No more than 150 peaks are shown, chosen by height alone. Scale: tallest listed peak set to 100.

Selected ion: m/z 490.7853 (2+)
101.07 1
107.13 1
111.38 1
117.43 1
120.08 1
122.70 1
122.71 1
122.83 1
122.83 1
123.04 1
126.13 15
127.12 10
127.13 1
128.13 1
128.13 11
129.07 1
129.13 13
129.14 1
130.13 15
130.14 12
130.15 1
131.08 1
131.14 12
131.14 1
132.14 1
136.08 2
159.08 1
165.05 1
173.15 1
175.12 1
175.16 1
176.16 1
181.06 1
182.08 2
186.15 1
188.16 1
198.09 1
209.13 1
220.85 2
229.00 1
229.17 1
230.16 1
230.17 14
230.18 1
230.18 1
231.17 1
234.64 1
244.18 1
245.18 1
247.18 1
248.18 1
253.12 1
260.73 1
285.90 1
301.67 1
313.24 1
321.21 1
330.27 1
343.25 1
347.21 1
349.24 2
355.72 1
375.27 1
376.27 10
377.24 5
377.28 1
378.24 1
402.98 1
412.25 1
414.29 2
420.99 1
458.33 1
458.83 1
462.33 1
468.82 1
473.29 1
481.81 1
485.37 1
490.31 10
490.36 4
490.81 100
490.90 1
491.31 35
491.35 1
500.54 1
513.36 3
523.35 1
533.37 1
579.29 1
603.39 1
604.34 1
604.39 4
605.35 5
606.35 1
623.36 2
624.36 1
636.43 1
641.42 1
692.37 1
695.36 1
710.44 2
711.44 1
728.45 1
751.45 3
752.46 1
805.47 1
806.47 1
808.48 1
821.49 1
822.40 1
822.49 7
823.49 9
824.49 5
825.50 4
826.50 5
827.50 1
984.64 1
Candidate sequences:
#1 [+229.1629]-LAVQSAY (0.75)
Neutral mass: 979.556 Da
Peak labels:
| m/z | ion |
|---|---|
| 101.07 | Imm-Q |
| 126.13 | tag reporter |
| 127.12 | tag reporter |
| 127.13 | tag reporter |
| 128.13 | tag reporter |
| 128.13 | tag reporter |
| 129.13 | tag reporter |
| 129.14 | tag reporter |
| 130.13 | tag reporter |
| 130.14 | tag reporter |
| 130.15 | tag reporter |
| 131.14 | tag reporter |
| 131.14 | tag reporter |
| 132.14 | tag reporter iso1 |
| 136.08 | Imm-Y |
| 182.08 | y1 |
| 230.17 | whole tag |
| 231.17 | whole tag iso1 |
| 253.12 | y2 |
| 343.25 | b1 |
| 414.29 | b2 |
| 485.37 | a3 |
| 513.36 | b3 |
| 641.42 | b4 |
| 710.44 | b5-H2O |
| 711.44 | b5-H2O iso1 |
| 728.45 | b5 |

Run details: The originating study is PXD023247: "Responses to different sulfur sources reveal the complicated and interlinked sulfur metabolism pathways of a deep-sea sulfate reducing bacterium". The sample was sourced from Oceanidesulfovibrio marinus. The proteins had been digested by trypsin. Acquisition details: instrument Q Exactive Plus, fragmentation HCD.